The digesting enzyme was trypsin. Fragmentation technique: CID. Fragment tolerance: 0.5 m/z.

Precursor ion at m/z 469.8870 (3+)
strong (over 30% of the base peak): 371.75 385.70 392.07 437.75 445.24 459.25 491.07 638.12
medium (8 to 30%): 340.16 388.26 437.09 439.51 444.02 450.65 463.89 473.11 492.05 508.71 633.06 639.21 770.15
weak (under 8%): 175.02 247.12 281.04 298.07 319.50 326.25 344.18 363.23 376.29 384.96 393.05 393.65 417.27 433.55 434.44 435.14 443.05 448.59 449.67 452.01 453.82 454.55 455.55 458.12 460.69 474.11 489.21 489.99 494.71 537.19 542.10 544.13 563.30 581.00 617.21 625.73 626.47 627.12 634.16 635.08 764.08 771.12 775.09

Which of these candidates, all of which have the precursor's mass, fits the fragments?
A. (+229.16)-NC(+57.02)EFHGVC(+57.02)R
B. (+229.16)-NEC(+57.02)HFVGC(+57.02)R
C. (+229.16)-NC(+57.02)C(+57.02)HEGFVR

Candidate B. b and y ions matched to peaks: 10 for A, 16 for B and 3 for C.

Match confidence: 99%
Assignments:
175.02 → y1
392.07 → y3
491.07 → y4
638.12 → y5
388.26 → y6++
344.18 → b1
473.11 → b2
633.06 → b3
770.15 → b4
385.70 → b4++
459.25 → b5++
508.71 → b6++
537.19 → b7++
617.21 → b8++
445.24 → a2
450.65 → b5-NH3++ or b5-H2O++
463.89 → p-H2O+++
393.05 → y3 isotope
474.11 → b2 isotope
492.05 → y4 isotope
634.16 → b3 isotope
639.21 → y5 isotope
771.12 → b4 isotope